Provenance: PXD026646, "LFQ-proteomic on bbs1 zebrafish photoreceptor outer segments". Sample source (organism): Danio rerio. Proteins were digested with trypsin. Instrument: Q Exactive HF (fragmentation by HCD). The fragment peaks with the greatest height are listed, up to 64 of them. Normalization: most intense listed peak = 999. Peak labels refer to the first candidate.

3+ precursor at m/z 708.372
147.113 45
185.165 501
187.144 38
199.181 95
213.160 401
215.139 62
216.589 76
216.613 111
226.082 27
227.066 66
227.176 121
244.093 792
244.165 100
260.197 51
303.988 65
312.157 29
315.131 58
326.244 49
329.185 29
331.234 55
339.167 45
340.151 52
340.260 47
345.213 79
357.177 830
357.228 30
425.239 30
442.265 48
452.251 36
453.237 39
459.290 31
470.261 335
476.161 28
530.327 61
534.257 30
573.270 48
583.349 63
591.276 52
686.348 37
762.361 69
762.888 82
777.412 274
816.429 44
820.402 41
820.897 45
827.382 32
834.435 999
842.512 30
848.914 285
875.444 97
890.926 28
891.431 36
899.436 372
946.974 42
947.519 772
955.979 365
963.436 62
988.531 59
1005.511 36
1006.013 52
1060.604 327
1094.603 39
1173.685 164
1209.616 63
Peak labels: 147.113 y1 +K; 260.197 y2 +I; 331.234 y3 +A; 459.290 y4 +Q; 530.327 y5 +A; 842.512 y8 +QAL; 1094.603 y10 +HD; 1209.616 y11 +D; 762.888 y14++ +SDI; 820.402 y15++ +D; 848.914 y16++ +G; 899.436 y17++ +T; 955.979 y18++ +I; 1005.511 y19++ +V; 213.160 b2 +IV; 326.244 b3 +I; 442.265 y4-NH3; 890.926 y17-NH3++; 946.974 y18-H2O++; 185.165 a2; 820.897 y15++ iso1; 891.431 y17-NH3++ iso1; 1006.013 y19++ iso1
Best hit: IVITGDSDIDHDQALAQAIK (confident)
PTMs: none; Share of listed intensity explained: 30%; Bond coverage: 14 of 19; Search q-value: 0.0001; Organism: Danio rerio; Neutral mass: 2122.094 Da; Order taken from the database: S7-I9, H11-D12, Q13-L15
Probably mixed in: AENLLLDADSNIK/2 at m/z 708.37, with 315.131 b3; 762.361 y7; 875.444 y8; 988.531 y9